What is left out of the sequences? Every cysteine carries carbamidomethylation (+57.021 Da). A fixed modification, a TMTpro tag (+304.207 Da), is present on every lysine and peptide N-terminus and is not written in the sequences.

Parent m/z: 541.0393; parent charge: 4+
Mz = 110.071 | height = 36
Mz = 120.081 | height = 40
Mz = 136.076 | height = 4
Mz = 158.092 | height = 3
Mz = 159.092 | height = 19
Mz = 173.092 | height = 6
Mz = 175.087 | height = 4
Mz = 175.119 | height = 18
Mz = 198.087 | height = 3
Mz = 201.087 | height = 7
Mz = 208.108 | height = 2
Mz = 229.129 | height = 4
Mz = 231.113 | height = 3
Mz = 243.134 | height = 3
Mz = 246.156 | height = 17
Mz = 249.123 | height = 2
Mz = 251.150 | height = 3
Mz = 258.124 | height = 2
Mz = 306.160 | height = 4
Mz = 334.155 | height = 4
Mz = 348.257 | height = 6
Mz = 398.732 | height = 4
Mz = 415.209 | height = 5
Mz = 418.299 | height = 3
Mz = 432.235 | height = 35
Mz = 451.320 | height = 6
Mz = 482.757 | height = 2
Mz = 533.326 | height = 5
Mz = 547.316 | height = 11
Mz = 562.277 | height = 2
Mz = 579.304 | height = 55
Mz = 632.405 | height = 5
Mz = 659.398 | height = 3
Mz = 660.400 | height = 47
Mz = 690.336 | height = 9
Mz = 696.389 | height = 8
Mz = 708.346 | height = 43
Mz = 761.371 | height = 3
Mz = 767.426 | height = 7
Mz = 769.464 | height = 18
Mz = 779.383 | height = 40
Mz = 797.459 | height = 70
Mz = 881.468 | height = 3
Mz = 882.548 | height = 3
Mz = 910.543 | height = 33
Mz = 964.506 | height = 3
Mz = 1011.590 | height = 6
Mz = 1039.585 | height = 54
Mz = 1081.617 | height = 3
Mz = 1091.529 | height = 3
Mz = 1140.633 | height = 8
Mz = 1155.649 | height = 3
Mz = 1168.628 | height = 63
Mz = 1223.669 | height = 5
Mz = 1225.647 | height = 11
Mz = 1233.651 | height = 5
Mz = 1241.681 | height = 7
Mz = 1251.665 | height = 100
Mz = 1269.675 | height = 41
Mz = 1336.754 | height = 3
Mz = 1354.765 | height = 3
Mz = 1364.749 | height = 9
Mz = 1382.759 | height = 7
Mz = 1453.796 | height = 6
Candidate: GANLHLEETLAEFWAR
Certainty: high, 99%
Competing matches: n/a
Modified residues: only the fixed ones
Molecular formula: C92[13C]7H150N24[15N]2O28
Precursor error: -0.3 ppm
Intensity explained: 90%
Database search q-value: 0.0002
Source protein: Glypican-1 (Gpc1, P35053)
Residues: 154-169
Precursor neutral mass: 2160.128 Da
Peak identities:
- 110.071: immonium H
- 120.081: immonium F
- 158.092: y1-17
- 159.092: immonium W
- 173.092: int(AE-28)
- 175.119: y1
- 201.087: int(AE)
- 208.108: y3-17(2+)
- 229.129: y2-17
- 243.134: int(LE)
- 246.156: y2
- 251.150: int(LH)
- 258.124: int(WA)
- 306.160: int(FW-28)
- 334.155: int(FW)
- 415.209: y3-17
- 432.235: y3
- 547.316: b3
- 562.277: y4-17
- 579.304: y4
- 632.405: a4
- 660.400: b4
- 690.336: y5-18
- 708.346: y5
- 761.371: y6-18
- 769.464: a5
- 779.383: y6
- 797.459: b5
- 882.548: a6
- 910.543: b6
- 1011.590: a7
- 1039.585: b7
- 1140.633: a8
- 1168.628: b8
- 1241.681: a9
- 1251.665: b9-18
- 1269.675: b9
- 1354.765: a10
- 1364.749: b10-18
- 1382.759: b10
- 1453.796: b11

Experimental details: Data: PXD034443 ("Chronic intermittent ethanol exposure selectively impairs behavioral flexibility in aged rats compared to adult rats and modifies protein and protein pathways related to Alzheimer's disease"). Origin (species): Rattus norvegicus. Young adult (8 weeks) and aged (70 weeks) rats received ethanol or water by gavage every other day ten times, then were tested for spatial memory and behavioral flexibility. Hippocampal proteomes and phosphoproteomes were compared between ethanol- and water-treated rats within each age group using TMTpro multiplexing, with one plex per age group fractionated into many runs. Sample conditions: material: hippocampus; time: aged (70 weeks old at start); tmt mix: ethanol gavage and water gavage rats; fraction: 4. Digestion protease: trypsin. Acquisition was done on Q Exactive HF.